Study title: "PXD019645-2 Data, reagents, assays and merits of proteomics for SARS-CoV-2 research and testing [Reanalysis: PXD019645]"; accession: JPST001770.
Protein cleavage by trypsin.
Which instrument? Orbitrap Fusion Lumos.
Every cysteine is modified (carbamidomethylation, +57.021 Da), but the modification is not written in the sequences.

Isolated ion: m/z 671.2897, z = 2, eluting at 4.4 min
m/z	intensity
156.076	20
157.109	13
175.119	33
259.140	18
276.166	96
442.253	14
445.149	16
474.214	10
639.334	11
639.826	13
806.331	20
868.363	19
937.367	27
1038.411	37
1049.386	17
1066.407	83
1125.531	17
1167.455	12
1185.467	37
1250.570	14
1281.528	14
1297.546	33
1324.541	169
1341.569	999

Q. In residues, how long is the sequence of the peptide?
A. 11 residues long.

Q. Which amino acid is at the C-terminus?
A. Arginine, written R.

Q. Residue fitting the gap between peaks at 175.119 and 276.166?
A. The step is 101.047; threonine (T) has residue mass 101.048 and matches it.

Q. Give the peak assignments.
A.
  175.12 y1
  276.17 y2
  868.36 y7
  1185.47 y10
  474.21 b4
  806.33 b7
  937.37 b8
  1066.41 b9
  1167.46 b10
  157.11 y1-H2O
  259.14 y2-NH3
  1049.39 b9-NH3
  1038.41 a9
  1341.57 p

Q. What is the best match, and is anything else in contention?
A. RGMETCAMETR
Confidence in the match: near certain, 99%
Next best: none in contention

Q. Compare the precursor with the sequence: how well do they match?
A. Theoretical m/z = 671.2890, thus error = +1.0 ppm.